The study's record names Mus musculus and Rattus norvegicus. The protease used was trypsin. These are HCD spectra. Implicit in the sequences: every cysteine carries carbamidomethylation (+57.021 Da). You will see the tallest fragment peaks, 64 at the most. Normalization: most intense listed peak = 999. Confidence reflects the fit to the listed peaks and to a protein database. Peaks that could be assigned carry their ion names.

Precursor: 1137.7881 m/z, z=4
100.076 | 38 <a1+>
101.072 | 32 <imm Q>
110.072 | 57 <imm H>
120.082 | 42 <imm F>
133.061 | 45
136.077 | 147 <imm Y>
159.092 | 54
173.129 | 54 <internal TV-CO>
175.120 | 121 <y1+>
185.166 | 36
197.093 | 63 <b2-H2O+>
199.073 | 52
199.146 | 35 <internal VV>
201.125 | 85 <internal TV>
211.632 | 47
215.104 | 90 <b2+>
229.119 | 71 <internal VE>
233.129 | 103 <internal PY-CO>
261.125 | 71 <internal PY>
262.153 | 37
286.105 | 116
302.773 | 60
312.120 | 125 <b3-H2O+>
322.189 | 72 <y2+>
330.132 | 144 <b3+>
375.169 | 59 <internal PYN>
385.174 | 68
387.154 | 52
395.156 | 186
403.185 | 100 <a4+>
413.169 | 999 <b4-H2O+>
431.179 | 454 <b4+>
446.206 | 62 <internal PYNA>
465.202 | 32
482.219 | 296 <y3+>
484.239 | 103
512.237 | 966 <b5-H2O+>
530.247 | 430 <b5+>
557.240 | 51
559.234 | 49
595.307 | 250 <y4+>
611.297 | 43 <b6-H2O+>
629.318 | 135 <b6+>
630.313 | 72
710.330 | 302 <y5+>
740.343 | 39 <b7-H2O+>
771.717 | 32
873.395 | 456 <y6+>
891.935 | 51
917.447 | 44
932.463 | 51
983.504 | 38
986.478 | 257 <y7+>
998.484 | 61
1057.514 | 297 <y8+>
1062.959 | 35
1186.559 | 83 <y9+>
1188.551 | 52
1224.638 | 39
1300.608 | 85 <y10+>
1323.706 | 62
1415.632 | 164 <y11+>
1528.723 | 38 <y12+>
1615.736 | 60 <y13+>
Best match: [+27.9949]-VSDTVVEPYNATLSVHQLVENTDETYSIDNEALYDICFR - 40%